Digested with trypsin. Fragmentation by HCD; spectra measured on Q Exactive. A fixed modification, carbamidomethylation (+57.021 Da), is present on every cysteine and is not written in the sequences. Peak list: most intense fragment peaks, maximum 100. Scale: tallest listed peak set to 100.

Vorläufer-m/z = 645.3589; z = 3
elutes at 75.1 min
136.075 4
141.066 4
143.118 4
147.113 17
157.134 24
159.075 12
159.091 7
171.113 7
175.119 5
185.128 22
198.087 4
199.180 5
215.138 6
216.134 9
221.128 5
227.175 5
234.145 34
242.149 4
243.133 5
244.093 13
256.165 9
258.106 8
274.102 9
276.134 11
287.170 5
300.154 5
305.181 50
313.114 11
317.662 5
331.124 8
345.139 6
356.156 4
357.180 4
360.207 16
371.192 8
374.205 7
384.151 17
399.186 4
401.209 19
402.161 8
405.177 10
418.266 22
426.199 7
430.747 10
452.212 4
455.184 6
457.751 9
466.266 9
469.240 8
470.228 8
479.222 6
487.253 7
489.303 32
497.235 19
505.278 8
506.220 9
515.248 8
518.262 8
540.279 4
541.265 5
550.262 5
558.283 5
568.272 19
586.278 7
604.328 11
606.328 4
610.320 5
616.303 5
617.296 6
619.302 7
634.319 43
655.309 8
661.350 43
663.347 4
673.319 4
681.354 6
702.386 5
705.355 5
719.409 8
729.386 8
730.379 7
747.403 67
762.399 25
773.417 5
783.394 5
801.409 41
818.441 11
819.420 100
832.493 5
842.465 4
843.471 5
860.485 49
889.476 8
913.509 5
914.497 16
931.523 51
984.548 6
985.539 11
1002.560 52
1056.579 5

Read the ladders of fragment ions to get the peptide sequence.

The 3+ precursor at m/z 645.3589 corresponds to a neutral mass of 1933.055 Da.

Reading from the C-terminal end, the y series starts at water plus a proton (19.018):
y1 147.113: +128.095 = K
y2 234.145: +87.032 = S
y3 305.181: +71.036 = A
y4 418.266: +113.085 = L/I
y5 489.303: +71.037 = A
y6 604.328: +115.025 = D
y7 661.350: +57.022 = G
y8 762.399: +101.049 = T
y9 819.420: +57.021 = G
Taking the last y ion from MH+ leaves 1114.64 = residues left unassigned

Take a proton (1.007) as the start and read the b series from the N-terminus:
b 505.278: +504.271 = residues left unassigned
b 634.319: +129.041 = E
b 747.403: +113.084 = L/I
b 860.485: +113.082 = L/I
b 931.523: +71.038 = A
b 1002.560: +71.037 = A

b 1002.560 plus y 819.420 differs from the neutral mass plus two protons by 113.09 = L/I

Result: {504.271}ELLAALGTGDALASK, incomplete where a mass is shown. L = Leu or Ile.

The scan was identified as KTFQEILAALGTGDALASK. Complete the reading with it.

- KTFQ: calculated 504.270, observed 504.271
Its calculated mass is 1933.052 Da, and the precursor gives 1933.055.

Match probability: 99%
Fragment assignments: y1 at 147.113; y2 at 234.145; y3 at 305.181; y4 at 418.266; y5 at 489.303; y6 at 604.328; y7 at 661.350; y8 at 762.399; y9 at 819.420; b4 at 505.278; b5 at 634.319; b5++ at 317.662; b6 at 747.403; b6++ at 374.205; b7 at 860.485; b7++ at 430.747; b8 at 931.523; b8++ at 466.266; b9 at 1002.560; y2-H2O at 216.134; y3-H2O at 287.170; y9-H2O at 801.409; y9-H2O++ at 401.209; b5-H2O at 616.303; b5-NH3 at 617.296; b6-H2O at 729.386; b6-NH3 at 730.379; b8-H2O at 913.509; b8-NH3 at 914.497; b8-NH3++ at 457.751; b9-H2O at 984.548; b9-NH3 at 985.539; a6 at 719.409; a7 at 832.493; internal GT-H2O at 141.066; internal LG-CO at 143.118; internal LA-CO at 157.134; internal GT at 159.075; internal LG at 171.113; internal LA at 185.128; internal IL-CO at 199.180; internal EI-CO at 215.138; internal IL at 227.175; internal ALG at 242.149; internal EI at 243.133; internal GDA at 244.093; internal LAA at 256.165; internal QE at 258.106; internal TGD at 274.102; internal FQ at 276.134; internal DAL at 300.154; internal GTGD at 331.124; internal TGDA at 345.139; internal QEI at 371.192; internal FQE at 405.177; internal TFQE at 506.220; internal FQEI at 518.262